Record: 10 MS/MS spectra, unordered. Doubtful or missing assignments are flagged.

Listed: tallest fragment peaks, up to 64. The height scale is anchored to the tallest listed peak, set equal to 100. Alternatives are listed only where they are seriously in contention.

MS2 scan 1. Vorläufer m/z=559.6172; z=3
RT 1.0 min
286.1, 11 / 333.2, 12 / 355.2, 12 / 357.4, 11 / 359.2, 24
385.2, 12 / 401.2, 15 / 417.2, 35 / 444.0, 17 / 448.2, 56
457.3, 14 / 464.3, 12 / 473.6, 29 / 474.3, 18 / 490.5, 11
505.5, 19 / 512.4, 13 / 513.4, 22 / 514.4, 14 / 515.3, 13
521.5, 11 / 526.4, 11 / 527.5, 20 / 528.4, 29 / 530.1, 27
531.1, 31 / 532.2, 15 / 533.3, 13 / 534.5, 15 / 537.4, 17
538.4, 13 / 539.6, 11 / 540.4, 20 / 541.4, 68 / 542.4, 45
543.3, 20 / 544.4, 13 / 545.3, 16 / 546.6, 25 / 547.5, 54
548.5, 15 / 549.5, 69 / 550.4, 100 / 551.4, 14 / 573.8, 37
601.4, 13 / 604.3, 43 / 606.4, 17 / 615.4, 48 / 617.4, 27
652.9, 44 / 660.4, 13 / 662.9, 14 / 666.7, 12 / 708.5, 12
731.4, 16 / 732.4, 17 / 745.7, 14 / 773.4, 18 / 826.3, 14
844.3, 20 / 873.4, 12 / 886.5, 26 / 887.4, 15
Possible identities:
1) ADSVASSLITQGVDASR: 99%
Modified residues: none; Mass error: -4.7 ppm
Fragment matches: y3 at 333.2 | b4-H2O at 355.2 | y8^2+ at 417.2 | y4 at 448.2 | b10^2+ or y9^2+ at 473.6 | b6 at 531.1 | b11^2+ at 537.4 | y5 at 547.5 | y5 iso1 at 548.5 | y11^2+ at 573.8 | y6 at 604.3 | b13^2+ at 615.4 | y12^2+ at 617.4 | y13^2+ at 652.9 | b15^2+ at 708.5 | b8 at 731.4 | y7 at 732.4

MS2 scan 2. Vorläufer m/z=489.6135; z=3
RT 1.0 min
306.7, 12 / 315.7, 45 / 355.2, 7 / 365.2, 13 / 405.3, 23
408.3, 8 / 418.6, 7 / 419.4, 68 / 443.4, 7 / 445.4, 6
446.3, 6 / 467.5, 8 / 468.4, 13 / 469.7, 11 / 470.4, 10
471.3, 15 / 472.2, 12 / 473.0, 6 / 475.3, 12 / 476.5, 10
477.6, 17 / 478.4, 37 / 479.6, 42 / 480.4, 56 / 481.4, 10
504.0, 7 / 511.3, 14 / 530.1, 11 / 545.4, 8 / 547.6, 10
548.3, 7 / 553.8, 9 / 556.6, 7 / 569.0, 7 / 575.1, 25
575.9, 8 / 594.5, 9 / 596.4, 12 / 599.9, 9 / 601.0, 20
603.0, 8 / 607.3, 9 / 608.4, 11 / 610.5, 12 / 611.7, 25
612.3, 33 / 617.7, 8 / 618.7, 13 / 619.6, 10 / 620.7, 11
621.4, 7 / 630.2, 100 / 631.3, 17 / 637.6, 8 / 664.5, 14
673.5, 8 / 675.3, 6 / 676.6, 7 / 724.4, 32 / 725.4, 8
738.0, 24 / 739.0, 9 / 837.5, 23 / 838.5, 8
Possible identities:
1) LLQGVVNIPTQER: 50%
2) LIQGVVNIPTQER: 50%
The sequence fits with Ile and with Leu.
Fragment matches for the leading candidate: y5^2+ at 315.7 | b3 at 355.2 | b8^2+ at 419.4 | b5 at 511.3 | y5 at 630.2 | y5 iso1 at 631.3 | b7 at 724.4 | b7 iso1 at 725.4 | b8 at 837.5 | b8 iso1 at 838.5

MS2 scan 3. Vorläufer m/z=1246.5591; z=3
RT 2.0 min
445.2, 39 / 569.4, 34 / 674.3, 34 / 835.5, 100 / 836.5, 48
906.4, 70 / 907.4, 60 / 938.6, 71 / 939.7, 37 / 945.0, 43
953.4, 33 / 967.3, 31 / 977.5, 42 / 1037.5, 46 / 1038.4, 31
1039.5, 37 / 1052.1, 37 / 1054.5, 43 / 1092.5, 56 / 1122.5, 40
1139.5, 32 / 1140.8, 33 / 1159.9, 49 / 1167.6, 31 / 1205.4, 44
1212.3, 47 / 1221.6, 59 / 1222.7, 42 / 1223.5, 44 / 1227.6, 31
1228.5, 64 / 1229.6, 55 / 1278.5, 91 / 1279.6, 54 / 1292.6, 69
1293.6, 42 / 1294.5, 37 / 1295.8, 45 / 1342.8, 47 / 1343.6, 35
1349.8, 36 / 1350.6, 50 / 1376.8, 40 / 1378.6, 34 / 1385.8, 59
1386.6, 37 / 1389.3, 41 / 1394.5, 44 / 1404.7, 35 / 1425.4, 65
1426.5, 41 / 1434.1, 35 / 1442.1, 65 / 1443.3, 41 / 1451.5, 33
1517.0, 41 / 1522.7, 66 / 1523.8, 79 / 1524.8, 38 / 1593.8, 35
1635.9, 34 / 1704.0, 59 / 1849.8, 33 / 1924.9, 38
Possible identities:
1) YDANNIYLATTYSETLNM(ox)TTFGEDSAGDAFIANK: 90%
Modified residues: oxidation on M18; Mass error: -4.6 ppm
Fragment matches: y4 at 445.2 | y8 at 835.5 | y8 iso1 at 836.5 | y9 at 906.4 | b10 at 1139.5 | y25^2+ at 1350.6 | b31^2+ at 1704.0

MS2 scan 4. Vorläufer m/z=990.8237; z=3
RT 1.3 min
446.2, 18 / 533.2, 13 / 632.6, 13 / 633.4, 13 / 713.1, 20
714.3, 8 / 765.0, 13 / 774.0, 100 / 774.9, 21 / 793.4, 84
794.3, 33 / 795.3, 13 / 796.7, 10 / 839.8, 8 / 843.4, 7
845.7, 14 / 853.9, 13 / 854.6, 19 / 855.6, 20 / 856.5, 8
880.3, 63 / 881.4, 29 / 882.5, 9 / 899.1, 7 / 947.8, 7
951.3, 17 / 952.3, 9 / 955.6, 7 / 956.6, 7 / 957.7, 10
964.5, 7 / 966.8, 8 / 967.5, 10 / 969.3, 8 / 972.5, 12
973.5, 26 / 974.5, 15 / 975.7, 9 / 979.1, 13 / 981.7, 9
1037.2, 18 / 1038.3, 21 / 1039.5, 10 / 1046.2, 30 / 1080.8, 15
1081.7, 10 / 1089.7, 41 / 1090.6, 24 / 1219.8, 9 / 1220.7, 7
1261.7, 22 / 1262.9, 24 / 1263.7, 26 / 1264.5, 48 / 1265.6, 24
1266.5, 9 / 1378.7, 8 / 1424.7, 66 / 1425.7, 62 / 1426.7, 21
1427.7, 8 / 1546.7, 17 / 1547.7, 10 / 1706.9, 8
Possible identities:
1) GGAFIGLNPIHALYPANPESASPYSPSSR: 90%
Modified residues: none; Mass error: -6.0 ppm
Fragment matches: y4 or b5 at 446.2 | y5 at 533.2 | b14^2+ at 713.1 | y15-H2O^2+ at 765.0 | y15^2+ at 774.0 | y7 at 793.4 | y7 iso1 at 794.3 | b16^2+ at 796.7 | b17^2+ at 853.9 | y16^2+ at 855.6 | y8 at 880.3 | y8 iso1 at 881.4 | y18^2+ at 947.8 | y9 at 951.3 | y9 iso1 at 952.3 | b19^2+ at 966.8 | b21-H2O^2+ at 1037.2 | y10 at 1038.3 | y10 iso1 at 1039.5 | b21^2+ at 1046.2 | b22-H2O^2+ at 1080.8 | b22^2+ at 1089.7 | b24^2+ at 1219.8 | b13 at 1261.7 | y24^2+ or b25^2+ at 1262.9 | y12 at 1264.5 | y12 iso1 at 1265.6 | y13 at 1378.7 | b14 at 1424.7 | b14 iso1 at 1425.7 | y15 at 1546.7 | y15 iso1 at 1547.7 | b17 at 1706.9

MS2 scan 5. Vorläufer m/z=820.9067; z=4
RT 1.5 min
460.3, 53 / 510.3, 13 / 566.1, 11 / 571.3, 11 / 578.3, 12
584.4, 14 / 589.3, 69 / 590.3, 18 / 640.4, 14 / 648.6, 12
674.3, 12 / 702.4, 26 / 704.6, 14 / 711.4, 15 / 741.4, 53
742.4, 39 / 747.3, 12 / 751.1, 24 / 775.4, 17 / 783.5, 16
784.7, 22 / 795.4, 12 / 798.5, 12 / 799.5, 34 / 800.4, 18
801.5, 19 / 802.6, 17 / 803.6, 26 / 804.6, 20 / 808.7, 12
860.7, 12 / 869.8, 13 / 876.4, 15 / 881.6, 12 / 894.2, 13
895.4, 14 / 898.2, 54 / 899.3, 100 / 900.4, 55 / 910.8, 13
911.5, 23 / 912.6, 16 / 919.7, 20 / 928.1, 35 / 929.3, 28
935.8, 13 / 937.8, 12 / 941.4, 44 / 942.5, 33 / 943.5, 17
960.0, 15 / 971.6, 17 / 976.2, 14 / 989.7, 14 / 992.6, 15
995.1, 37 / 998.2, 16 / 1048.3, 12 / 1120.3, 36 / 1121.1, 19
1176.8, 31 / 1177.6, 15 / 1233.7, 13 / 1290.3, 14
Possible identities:
1) NALATLAQDQEASLGDNKPADDLLNLEGLDR: 99%
Modified residues: none; Mass error: -7.4 ppm
Fragment matches: y4 at 460.3 | y5-H2O at 571.3 | b6 at 584.4 | y5 at 589.3 | y5 iso1 at 590.3 | y6 at 702.4 | b8 at 783.5 | y16^2+ at 899.3 | y8-H2O at 911.5 | y8-H2O iso1 at 912.6 | y17^2+ at 928.1 | y28^3+ at 995.1 | b22^2+ at 1120.3 | b23^2+ at 1176.8 | b25^2+ at 1290.3

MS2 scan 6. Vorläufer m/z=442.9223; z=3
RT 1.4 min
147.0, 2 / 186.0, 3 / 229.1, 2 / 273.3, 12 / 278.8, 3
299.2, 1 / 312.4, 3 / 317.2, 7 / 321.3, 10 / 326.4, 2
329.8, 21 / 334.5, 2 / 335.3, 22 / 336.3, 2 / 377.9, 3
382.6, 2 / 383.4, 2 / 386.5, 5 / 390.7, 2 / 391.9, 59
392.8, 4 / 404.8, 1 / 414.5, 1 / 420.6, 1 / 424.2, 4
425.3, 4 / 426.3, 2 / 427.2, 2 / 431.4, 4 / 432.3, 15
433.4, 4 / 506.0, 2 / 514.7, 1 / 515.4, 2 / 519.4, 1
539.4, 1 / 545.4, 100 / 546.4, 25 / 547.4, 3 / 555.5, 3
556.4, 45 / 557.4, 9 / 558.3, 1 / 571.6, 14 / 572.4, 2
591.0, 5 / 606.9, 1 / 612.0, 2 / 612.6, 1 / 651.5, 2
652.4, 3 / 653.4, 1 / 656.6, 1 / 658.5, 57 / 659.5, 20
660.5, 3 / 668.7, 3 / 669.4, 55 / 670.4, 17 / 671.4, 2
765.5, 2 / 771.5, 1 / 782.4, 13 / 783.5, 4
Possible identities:
1) NALQELIIDGIK: 50%
2) NALQELILDGIK: 50%
The sequence fits with Ile and with Leu.
Fragment matches for the leading candidate: b2 at 186.0 | y5^2+ at 273.3 | y3 at 317.2 | y6^2+ at 329.8 | b6^2+ at 335.3 | y7^2+ at 386.5 | b7^2+ at 391.9 | y4 at 432.3 | y4 iso1 at 433.4 | y5 at 545.4 | y5 iso1 at 546.4 | b5 at 556.4 | b5 iso1 at 557.4 | y10^2+ at 571.6 | b11^2+ at 591.0 | b6-NH3 at 652.4 | b6-NH3 iso1 at 653.4 | y6 at 658.5 | y6 iso1 at 659.5 | b6 at 669.4 | b6 iso1 at 670.4 | b7-NH3 at 765.5 | b7 at 782.4 | b7 iso1 at 783.5

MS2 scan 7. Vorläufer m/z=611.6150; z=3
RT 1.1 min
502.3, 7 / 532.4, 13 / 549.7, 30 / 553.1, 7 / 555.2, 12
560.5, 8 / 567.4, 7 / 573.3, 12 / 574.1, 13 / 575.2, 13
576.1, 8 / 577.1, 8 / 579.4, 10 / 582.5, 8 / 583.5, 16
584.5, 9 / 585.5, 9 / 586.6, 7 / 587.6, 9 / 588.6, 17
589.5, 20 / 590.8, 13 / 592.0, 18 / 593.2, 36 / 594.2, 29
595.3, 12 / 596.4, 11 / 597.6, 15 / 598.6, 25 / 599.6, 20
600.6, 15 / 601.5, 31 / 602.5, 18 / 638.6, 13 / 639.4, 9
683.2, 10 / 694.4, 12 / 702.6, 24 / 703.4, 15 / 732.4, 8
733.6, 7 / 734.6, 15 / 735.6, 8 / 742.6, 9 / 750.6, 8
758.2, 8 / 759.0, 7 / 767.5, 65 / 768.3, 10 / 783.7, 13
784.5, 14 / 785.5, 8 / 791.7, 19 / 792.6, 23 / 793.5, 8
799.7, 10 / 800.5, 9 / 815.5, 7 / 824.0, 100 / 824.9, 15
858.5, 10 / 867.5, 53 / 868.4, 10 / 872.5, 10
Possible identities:
1) VSIEQMEFWQGGEHR: 90%
Modified residues: none; Mass error: -4.4 ppm
Fragment matches: y13^3+ at 549.7 | y5 at 555.2 | y6 at 683.2 | y12^2+ at 767.5 | y13^2+ at 824.0 | y14^2+ at 867.5

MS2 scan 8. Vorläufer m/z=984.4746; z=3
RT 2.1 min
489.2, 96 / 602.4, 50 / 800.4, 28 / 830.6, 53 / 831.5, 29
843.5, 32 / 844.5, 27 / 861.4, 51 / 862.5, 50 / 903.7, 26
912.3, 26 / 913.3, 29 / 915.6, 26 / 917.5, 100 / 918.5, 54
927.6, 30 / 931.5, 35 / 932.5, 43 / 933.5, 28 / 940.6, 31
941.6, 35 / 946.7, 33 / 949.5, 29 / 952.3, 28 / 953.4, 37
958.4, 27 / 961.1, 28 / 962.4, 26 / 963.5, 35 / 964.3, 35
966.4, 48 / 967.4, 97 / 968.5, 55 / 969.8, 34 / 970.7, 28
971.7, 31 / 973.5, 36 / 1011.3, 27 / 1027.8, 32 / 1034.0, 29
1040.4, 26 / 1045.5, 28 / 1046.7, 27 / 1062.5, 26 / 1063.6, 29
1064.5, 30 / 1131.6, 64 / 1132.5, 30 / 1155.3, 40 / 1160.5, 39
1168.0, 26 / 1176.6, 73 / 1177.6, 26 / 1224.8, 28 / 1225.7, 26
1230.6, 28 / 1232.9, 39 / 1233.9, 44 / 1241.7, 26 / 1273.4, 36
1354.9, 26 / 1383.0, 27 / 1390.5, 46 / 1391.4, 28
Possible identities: not identified

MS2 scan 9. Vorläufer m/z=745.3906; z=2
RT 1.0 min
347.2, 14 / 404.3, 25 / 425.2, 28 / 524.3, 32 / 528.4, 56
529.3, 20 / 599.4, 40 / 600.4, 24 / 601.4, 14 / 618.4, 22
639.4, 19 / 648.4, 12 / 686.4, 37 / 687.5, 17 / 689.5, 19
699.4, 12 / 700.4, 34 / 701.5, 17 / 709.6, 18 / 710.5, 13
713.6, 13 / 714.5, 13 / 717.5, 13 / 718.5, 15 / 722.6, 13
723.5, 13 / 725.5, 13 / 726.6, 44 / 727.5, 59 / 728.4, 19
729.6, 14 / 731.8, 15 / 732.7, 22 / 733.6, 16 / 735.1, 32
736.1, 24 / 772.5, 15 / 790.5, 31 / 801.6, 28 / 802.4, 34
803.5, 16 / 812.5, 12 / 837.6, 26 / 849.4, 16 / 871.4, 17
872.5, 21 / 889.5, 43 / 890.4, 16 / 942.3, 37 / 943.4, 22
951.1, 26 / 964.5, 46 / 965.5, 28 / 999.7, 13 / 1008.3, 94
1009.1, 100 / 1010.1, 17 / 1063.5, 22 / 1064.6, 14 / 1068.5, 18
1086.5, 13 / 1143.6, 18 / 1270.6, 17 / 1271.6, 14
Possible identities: unassigned

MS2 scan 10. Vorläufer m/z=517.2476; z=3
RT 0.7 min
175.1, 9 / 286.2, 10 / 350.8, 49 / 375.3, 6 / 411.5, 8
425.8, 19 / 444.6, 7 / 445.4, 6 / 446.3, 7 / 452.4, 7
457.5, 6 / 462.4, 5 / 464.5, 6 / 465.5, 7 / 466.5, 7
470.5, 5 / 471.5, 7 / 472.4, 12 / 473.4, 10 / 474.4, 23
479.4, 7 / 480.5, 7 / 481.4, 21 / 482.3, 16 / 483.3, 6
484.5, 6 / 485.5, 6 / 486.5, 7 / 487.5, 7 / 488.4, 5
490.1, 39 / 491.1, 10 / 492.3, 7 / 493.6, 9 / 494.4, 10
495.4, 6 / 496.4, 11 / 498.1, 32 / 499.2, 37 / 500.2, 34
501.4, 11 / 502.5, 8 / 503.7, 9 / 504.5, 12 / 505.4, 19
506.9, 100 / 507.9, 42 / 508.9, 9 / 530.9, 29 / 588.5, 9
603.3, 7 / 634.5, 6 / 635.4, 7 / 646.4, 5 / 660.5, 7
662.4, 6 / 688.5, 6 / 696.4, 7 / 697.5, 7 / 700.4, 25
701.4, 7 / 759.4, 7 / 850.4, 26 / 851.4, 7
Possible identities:
1) GVTHYYEPLDAER: 85%
2) another sequence or form: 15%
Modified residues: none; Mass error: +0.1 ppm
Fragment matches: y1 at 175.1 | y2-H2O at 286.2 | y6^2+ at 350.8 | y3 at 375.3 | b7^2+ at 425.8 | b8^2+ at 474.4 | y4 at 490.1 | y4 iso1 at 491.1 | b9^2+ at 530.9 | b10^2+ at 588.5 | y5 at 603.3 | y11^2+ at 697.5 | y6 at 700.4 | y6 iso1 at 701.4 | b7 at 850.4 | b7 iso1 at 851.4

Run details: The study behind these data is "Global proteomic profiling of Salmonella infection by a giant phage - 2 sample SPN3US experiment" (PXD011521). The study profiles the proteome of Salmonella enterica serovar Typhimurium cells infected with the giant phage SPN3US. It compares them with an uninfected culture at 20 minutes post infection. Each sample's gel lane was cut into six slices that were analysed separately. Digestion: trypsin. Instrument for these spectra: LTQ Orbitrap Velos. Low-resolution MS/MS; allow 0.5 m/z on fragment masses.